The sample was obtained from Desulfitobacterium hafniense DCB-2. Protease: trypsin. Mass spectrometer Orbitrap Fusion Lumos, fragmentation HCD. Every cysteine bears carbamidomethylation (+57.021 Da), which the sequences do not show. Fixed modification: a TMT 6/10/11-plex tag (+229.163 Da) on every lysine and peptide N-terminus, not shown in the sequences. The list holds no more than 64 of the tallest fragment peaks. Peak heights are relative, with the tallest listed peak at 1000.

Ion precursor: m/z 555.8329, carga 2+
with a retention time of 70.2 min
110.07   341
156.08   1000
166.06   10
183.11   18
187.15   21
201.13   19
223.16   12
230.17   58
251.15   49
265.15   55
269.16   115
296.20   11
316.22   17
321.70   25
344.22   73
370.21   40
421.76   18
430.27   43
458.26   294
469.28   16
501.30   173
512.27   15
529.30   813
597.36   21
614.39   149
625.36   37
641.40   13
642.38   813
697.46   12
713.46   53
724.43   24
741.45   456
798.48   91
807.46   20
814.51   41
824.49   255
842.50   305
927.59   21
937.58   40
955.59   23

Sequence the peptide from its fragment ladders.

The uncharged mass of the precursor at m/z 555.8329 (2+) is 1109.651 Da.

y ions in order from the C-terminus, measured from water plus a proton (19.018):
y1 156.08: +137.06 = H
y2 269.16: +113.08 = L/I
y3 370.21: +101.05 = T
y4 469.28: +99.07 = V
MH+ minus the last y ion: 641.38 = residues not identified by this step

b series read N-terminus first; origin at a proton (1.007):
b1 344.22: +343.21 = N with the terminal +229.16
b2 458.26: +114.04 = N
b3 529.30: +71.04 = A
b4 642.38: +113.08 = L/I
b5 741.45: +99.07 = V
b6 842.50: +101.05 = T
b7 955.59: +113.09 = L/I
Whole peptide (MH+, less water) minus the last b ion: 137.06 = H

The assignment is NNAIVTLH, and calculation gives its mass as 1109.640 Da. Note that the steps do not separate L from I.

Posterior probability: 99%
Fragment ions: 156.08 is y1, 269.16 is y2, 370.21 is y3, 469.28 is y4, 344.22 is b1, 458.26 is b2, 529.30 is b3, 642.38 is b4, 741.45 is b5, 842.50 is b6, 955.59 is b7, 251.15 is y2-H2O, 512.27 is b3-NH3, 625.36 is b4-NH3, 724.43 is b5-NH3, 824.49 is b6-H2O, 937.58 is b7-H2O, 316.22 is a1, 430.27 is a2, 501.30 is a3, 614.39 is a4, 713.46 is a5, 814.51 is a6, 927.59 is a7, 183.11 is int. VT-H2O, 201.13 is int. VT, 110.07 is immonium H, 230.17 is tag ion